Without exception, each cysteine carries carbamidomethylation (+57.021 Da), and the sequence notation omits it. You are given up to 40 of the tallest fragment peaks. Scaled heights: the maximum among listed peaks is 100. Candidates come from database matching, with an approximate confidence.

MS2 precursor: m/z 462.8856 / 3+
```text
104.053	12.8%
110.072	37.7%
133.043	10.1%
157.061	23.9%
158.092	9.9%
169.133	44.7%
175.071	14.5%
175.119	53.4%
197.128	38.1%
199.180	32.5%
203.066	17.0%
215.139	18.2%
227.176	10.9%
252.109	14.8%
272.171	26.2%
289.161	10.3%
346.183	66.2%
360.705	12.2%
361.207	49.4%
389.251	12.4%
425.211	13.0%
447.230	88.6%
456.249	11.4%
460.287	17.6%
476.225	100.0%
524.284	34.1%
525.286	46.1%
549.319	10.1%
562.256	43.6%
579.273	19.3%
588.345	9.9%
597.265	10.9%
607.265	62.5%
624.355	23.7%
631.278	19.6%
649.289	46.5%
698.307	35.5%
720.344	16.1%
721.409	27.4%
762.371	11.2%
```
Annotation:
104.053 M immonium
110.072 H immonium
158.092 y1-NH3
175.071 internal SD-CO
175.119 y1
203.066 internal SD
215.139 a2
252.109 internal NH
289.161 y2
346.183 y3
447.230 y4
476.225 b4-H2O
562.256 y5
607.265 b5-H2O
631.278 y6-H2O
649.289 y6
720.344 b6-H2O
762.371 y7
Peptide: ELNHMLSDTGNR (confidence 99%)
Explained intensity: 55%
Neutral mass: 1385.635 Da

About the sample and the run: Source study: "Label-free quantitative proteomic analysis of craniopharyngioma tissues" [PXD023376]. Taxonomy: Homo sapiens. Recorded for this sample: material: tumor tissue; clinical group: papillary craniopharyngioma. Enzyme used for proteolysis: trypsin. Recorded with HCD fragmentation (instrument: Q Exactive Plus).